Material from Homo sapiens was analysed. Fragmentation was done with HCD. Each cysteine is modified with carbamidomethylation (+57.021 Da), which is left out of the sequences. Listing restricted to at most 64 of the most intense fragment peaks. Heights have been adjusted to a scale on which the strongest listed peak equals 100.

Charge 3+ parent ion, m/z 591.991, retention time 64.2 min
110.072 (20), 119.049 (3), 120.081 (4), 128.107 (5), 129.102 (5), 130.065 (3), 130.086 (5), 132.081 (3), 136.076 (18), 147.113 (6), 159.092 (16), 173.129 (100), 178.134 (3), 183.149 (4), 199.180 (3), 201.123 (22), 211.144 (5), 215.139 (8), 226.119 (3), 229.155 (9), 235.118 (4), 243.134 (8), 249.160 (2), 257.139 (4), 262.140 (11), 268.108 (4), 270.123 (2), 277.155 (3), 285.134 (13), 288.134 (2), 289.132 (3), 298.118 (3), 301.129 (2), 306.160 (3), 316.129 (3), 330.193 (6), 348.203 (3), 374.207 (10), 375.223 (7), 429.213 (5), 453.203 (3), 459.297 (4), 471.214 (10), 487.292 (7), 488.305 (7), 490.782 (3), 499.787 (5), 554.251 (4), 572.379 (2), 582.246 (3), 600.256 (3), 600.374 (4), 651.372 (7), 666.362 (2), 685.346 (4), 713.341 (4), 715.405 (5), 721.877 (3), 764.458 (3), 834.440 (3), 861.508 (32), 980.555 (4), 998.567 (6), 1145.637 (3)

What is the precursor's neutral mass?
The expression (m/z − 1.00728) × 3 evaluates to 1772.951 Da.

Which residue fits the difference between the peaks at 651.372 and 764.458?
Observed difference: 113.086. Matching residue: leucine or isoleucine (L/I). Residue mass: 113.084.

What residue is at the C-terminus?
Lysine, i.e. K.

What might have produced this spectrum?
SLLEWFHPLYLLDK (prob. 0.99)

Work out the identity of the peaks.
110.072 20 Imm-H
119.049 3 ?
120.081 4 Imm-F
128.107 5 ?
129.102 5 y1-H2O
130.065 3 ?
130.086 5 y1-NH3
132.081 3 ?
136.076 18 Imm-Y
147.113 6 y1
159.092 16 Imm-W
173.129 100 a2
178.134 3 ?
183.149 4 internal PL-CO
199.180 3 ?
201.123 22 b2
211.144 5 internal PL
215.139 8 internal LE-CO
226.119 3 ?
229.155 9 ?
235.118 4 internal HP
243.134 8 internal LE
249.160 2 internal LY-CO
257.139 4 internal FH-CO
262.140 11 y2
268.108 4 ?
270.123 2 ?
277.155 3 internal LY
285.134 13 internal FH
288.134 2 internal EW-CO
289.132 3 ?
298.118 3 internal EW-H2O
301.129 2 ?
306.160 3 ?
316.129 3 internal EW
330.193 6 ?
348.203 3 internal HPL
374.207 10 internal PLY
375.223 7 y3
429.213 5 internal LEW
453.203 3 ?
459.297 4 ?
471.214 10 internal WFH
487.292 7 internal PLYL
488.305 7 y4
490.782 3 y8-H2O++
499.787 5 y8++
554.251 4 ?
572.379 2 ?
582.246 3 ?
600.256 3 internal EWFH
600.374 4 internal PLYLL
651.372 7 y5
666.362 2 y10++
685.346 4 ?
713.341 4 ?
715.405 5 internal PLYLLD
721.877 3 y11-H2O++
764.458 3 y6
834.440 3 ?
861.508 32 y7
980.555 4 y8-H2O
998.567 6 y8
1145.637 3 y9

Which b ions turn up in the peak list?
b2.

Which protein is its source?
Tissue alpha-L-fucosidase (FUCA1, P04066), residues 184 to 197.

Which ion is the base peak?
It is a2 at m/z 173.129: the first 2 residues (SL), charge 1+, minus CO.

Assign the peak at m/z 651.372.
For m/z 651.372, the assignment is y5: the last 5 residues (YLLDK), charge 1+.